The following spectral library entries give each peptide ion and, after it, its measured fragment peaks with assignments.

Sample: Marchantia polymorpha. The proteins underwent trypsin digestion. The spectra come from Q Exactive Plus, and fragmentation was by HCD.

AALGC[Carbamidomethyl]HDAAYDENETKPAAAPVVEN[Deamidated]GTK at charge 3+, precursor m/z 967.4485
- 107.4945 <9>
- 107.5313 <7>
- 128.2892 <6>
- 129.1020 <47> <y1-H2O>
- 147.1122 <6> <y1>
- 230.1496 <19> <y2-H2O>
- 305.1787 <16> <y3>
- 311.1685 <7> <int. PAAA>
- 420.2076 <11> <y4>
- 577.8040 <10> <y12²⁺>
- 610.2731 <7> <b6>
- 641.8499 <8> <y13²⁺>
- 682.3315 <6>
- 694.7745 <6> <b13²⁺>
- 725.2981 <10> <b7>
- 759.2903 <9> <b14²⁺>
- 790.4330 <9>
- 796.3369 <8> <b8>
- 844.4409 <25> <y8>
- 867.3705 <12> <b9>
- 878.4413 <7> <y17²⁺>
- 920.4102 <7>
- 961.4412 <13> <prec-H2O³⁺>
- 986.4971 <13> <y10>
- 1030.4259 <11> <b10>
- 1088.5214 <8> <y21²⁺>
- 1136.5962 <6> <y12-H2O>
- 1146.0284 <10> <y22²⁺>
- 1154.6018 <100> <y12>
- 1216.5406 <7>
- 1217.5333 <13>
- 1274.4910 <12> <b12>
- 1282.6835 <6> <y13>
- 1320.5856 <6>
- 1383.6980 <7>
- 1388.5457 <8> <b13>
- 1517.5623 <15> <b14>
- 1518.6027 <7>
- 1600.5953 <9> <b15-H2O>
- 1618.5992 <13>
Conf.: 99%

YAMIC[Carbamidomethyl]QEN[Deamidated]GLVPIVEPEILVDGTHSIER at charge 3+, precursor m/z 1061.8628
- 104.0530 <10> <imm M>
- 136.0754 <11> <imm Y>
- 175.1189 <10> <y1>
- 183.1490 <17> <int. PI-CO>
- 211.1436 <23> <int. PI>
- 227.1023 <15> <int. EP>
- 235.1074 <34> <b2>
- 310.2122 <23> <int. LVP>
- 321.1263 <12>
- 340.1862 <13> <int. PEI>
- 366.1478 <41> <b3>
- 439.2551 <40> <int. PIVE>
- 451.2354 <10> <a4>
- 479.2310 <11> <b4>
- 596.2686 <10>
- 733.3865 <53> <y13²⁺>
- 788.9030 <10> <y14-H2O²⁺>
- 797.9061 <12> <y14²⁺>
- 799.4048 <35> <y7>
- 802.3389 <10>
- 847.4414 <11> <y15²⁺>
- 896.3577 <10> <b7>
- 914.4302 <32> <y8>
- 952.5086 <100> <y17²⁺>
- 1002.0442 <18> <y18²⁺>
- 1010.4599 <14>
- 1013.4987 <26> <y9>
- 1126.5864 <27> <y10>
- 1144.6146 <10> <y21²⁺>
- 1181.4945 <15> <b10>
- 1209.6348 <9>
- 1272.5587 <13>
- 1280.5653 <26> <b11>
- 1353.1764 <10> <y24²⁺>
- 1428.6440 <29>
- 1465.7622 <73> <y13>
- 1527.7080 <10>
- 1594.8047 <20> <y14>
- 1693.8805 <10> <y15>
- 1904.0117 <26> <y17>
Conf.: 95%